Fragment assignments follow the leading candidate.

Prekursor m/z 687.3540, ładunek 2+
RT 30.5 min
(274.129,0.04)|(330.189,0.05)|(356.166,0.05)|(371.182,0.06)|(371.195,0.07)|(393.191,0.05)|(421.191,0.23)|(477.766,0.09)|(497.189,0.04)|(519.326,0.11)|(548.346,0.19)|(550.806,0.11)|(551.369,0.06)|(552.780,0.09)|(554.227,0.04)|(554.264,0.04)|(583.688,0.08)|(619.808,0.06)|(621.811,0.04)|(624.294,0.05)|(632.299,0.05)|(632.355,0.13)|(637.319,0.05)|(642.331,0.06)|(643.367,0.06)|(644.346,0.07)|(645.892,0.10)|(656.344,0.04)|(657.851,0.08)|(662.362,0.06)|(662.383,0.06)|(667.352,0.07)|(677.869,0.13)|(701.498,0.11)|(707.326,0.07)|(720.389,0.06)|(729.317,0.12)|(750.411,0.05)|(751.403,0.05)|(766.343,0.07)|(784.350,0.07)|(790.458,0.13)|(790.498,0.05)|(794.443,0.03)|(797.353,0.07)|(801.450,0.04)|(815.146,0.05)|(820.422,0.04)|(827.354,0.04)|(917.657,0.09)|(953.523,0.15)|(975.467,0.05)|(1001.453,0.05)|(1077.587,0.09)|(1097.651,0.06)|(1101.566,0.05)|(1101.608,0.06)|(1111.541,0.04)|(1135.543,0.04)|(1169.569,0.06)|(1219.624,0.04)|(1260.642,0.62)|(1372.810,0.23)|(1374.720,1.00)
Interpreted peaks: 421.191: b3 | 554.264: int FYKD | 621.811: y9-H2O++ | 644.346: y5-H2O | 662.362: y5 | 790.458: y6 | 953.523: y7
Potential peptides:
1) IC[Carbamidomethyl]FYKDFKPR, probability 99%
PTMs: carbamidomethylation on C2
Theoretical neutral mass: 1372.6962 Da
Error: -2.0 ppm
Explained intensity: 12%
Cleavages seen: 3 of 9
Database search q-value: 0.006
Order taken from the database: I1-F3, D6-R10

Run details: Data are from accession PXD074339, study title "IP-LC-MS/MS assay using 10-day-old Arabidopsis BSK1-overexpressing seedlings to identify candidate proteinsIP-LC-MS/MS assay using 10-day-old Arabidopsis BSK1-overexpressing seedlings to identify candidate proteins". The analysed material came from Arabidopsis thaliana. Conditions of this sample: material: seedlings; time: 10 days; extract: anti-GFP immunoprecipitation. Proteins were cut into peptides with trypsin. The instrument in this experiment was timsTOF Pro; ions were fragmented by CID.